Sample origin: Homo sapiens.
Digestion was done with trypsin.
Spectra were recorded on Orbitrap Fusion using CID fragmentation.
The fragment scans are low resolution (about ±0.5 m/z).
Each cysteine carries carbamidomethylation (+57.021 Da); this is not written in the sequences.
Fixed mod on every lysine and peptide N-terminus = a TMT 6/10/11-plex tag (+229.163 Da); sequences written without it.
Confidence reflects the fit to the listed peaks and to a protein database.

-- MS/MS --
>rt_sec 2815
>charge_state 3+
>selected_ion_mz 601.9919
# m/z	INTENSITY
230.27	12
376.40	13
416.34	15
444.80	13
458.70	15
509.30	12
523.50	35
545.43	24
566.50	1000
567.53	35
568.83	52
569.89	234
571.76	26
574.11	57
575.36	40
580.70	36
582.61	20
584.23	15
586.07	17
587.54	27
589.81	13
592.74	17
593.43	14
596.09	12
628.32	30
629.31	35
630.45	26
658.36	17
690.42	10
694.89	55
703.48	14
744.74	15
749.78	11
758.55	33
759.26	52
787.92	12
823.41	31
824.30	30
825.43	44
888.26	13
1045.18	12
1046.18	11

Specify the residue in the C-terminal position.
Arginine, written R.

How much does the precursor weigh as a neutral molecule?
Using (m/z − 1.00728) × 3, the mass is 1802.954 Da.

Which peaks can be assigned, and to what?
* 545.43 = y4+
* 523.50 = b6++
* 574.11 = b7++ +T
* 694.89 = b9++ +IE

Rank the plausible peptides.
LRQCEETIEQLR
Certainty: 0.99

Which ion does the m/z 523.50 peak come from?
The signal at m/z 523.50 is annotated b6++: the first 6 residues (LRQCEE), charge 2+.

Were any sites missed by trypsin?
1 altogether: after R2.

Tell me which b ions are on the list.
b6, b7 and b9.